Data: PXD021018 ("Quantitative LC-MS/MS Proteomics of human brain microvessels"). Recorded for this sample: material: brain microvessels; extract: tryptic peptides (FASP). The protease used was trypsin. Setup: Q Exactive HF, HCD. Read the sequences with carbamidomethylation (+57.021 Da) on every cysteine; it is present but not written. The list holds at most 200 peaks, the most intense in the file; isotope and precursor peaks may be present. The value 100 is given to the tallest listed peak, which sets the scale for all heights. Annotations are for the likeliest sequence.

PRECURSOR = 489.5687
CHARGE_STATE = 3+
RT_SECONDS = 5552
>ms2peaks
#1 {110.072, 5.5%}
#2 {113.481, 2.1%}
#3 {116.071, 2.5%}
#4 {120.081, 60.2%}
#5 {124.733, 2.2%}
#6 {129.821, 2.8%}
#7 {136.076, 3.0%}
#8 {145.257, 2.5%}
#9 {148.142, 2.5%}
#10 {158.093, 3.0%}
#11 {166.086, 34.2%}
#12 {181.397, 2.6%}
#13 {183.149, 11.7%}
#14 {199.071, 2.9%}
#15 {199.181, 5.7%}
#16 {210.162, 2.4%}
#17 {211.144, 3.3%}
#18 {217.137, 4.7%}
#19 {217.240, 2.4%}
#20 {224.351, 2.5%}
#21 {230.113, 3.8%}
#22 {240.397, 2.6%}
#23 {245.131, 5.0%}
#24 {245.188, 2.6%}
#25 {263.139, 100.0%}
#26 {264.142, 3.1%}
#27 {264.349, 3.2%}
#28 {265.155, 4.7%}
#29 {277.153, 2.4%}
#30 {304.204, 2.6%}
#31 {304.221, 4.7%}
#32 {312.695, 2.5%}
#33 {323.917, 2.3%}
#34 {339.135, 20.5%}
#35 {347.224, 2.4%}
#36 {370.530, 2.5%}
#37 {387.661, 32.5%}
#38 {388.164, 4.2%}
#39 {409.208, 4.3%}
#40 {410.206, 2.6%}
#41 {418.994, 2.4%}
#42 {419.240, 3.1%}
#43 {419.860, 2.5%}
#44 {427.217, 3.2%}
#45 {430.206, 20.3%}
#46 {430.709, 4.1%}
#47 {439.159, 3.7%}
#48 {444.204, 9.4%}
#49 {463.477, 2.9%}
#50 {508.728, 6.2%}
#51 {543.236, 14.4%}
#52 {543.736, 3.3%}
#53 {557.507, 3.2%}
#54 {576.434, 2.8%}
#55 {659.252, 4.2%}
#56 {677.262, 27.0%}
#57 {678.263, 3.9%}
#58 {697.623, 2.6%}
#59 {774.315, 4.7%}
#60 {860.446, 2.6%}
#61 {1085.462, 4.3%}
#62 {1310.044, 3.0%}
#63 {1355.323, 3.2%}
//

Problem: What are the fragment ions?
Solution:
110.07 immonium H
120.08 immonium F
166.09 y1+
183.15 int PL-CO
211.14 int PL
265.16 y2+
339.14 b6++
387.66 b7++
388.16 b7++ iso1
427.22 int PLES
439.16 int HEGD
444.20 b8++
508.73 b9++
543.24 b10-H2O++
543.74 b10-H2O++ iso1
659.25 b6-H2O+
677.26 b6+
678.26 b6+ iso1
774.32 b7+
1085.46 b10-H2O+

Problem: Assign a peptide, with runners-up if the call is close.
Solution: HTHEGDPLESVVF [confident]

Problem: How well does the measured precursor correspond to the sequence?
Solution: Theory gives m/z 489.5685; the error is then +0.3 ppm.

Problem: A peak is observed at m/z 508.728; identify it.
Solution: The peak at m/z 508.728 comes from b9++, that is, the first 9 residues (HTHEGDPLE), charge 2+.

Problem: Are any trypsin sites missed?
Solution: None were missed.

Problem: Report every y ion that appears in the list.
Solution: y1 and y2.